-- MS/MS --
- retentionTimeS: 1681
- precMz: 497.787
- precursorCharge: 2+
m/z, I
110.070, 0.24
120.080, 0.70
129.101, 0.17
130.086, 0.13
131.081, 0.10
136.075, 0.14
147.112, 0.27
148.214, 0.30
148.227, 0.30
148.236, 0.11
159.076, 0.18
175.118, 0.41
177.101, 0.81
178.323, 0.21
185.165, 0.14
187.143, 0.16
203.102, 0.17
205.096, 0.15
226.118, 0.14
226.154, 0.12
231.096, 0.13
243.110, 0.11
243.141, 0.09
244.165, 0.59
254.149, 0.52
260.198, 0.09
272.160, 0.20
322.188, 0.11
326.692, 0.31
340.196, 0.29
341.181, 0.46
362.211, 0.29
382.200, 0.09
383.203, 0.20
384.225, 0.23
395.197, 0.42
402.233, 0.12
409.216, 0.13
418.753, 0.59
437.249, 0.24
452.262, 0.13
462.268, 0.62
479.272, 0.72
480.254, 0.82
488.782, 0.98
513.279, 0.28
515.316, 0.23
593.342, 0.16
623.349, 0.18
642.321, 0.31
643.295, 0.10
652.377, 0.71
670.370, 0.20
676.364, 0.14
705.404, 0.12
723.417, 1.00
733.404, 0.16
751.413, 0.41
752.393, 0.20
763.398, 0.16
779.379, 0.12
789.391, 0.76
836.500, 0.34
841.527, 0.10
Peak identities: 147.112: y1 +K; 244.165: y2 +P; 402.233: y4 +GT; 515.316: y5 +L; 652.377: y6 +H; 326.692: y6^2; 723.417: y7 +A; 362.211: y7^2; 836.500: y8 +I; 418.753: y8^2; 462.268: y9^2 +S; 159.076: b2 +AS; 272.160: b3 +I; 480.254: b5 +AH; 593.342: b6 +L; 751.413: b8 +GT; 129.101: y1-18; 130.086: y1-17; 226.154: y2-18; 384.225: y4-18; 705.404: y7-18; 254.149: b3-18; 733.404: b8-18; 131.081: a2; 452.262: a5; 488.782: prec-18^2; 322.188: internal IAH; 409.216: internal SIAH; 110.070: immonium H
Peptide: ASIAHLGTPK
Match probability: 99%
Cleavages seen: 8 of 9; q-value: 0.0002; Species: Rhodotorula toruloides; Residues the ladder does not order: G7-T8

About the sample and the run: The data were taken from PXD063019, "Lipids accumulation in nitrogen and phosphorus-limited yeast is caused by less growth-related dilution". Organisms in this study: Yarrowia lipolytica and Rhodotorula toruloides. The study tests whether lipid accumulation in nitrogen- or phosphorus-limited oleaginous yeasts comes from higher lipid biosynthetic flux or from less dilution by growth, using 13C-glucose tracing and quantitative proteomics in Rhodotorula toruloides and Yarrowia lipolytica. These runs are label-free, absolute-quantification proteomics of R. toruloides lysate spiked with the UPS2 standard and fractionated by reverse-phase HPLC. Sample details: strain: IFO0880; material: cells; method: label-free data-dependent acquisition, Orbitrap Fusion Lumos. Digestion: trypsin. Fragmentation was done with HCD.